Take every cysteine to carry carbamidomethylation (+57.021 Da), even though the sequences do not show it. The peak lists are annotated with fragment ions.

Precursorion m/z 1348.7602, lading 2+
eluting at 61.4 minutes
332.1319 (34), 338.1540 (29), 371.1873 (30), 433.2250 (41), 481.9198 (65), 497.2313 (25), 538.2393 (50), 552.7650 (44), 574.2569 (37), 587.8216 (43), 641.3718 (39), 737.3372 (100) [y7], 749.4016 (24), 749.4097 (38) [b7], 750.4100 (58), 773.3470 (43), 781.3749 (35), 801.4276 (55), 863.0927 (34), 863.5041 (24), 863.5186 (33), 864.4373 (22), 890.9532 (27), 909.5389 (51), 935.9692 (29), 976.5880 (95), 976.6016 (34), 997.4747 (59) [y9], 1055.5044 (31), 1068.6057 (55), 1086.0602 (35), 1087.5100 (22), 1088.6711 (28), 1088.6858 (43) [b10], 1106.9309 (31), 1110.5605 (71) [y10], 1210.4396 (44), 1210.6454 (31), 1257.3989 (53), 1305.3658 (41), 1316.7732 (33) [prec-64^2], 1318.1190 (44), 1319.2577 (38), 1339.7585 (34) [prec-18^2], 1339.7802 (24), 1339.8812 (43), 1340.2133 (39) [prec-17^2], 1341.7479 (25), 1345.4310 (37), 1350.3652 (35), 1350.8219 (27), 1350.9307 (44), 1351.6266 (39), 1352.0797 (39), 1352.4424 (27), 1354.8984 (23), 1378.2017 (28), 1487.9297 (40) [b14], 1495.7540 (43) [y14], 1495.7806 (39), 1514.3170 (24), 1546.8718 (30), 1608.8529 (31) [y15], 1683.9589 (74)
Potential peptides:
#1 LVHAQSILLILGTQVLLM[+15.9949]GAAEAYR - highly likely
Modified residues: oxidation on M18; Elemental formula: C122H206N32O34S; Intensity explained: 21%; Measured neutral mass: 2695.506 Da

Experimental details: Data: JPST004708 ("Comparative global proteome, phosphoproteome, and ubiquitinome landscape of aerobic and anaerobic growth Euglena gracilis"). Sample: Euglena gracilis. Sample conditions: strain: NIES-48; material: cells; treatment: anaerobic (sealed, dark, no shaking, 2 days); medium: nitrogen-free modified Cramer-Myers medium pH 3.5; extract: K-epsilon-GG ubiquitin remnant peptide enrichment; method: timsTOF HT, 60 min gradient, DDA. The proteins were cleaved with trypsin.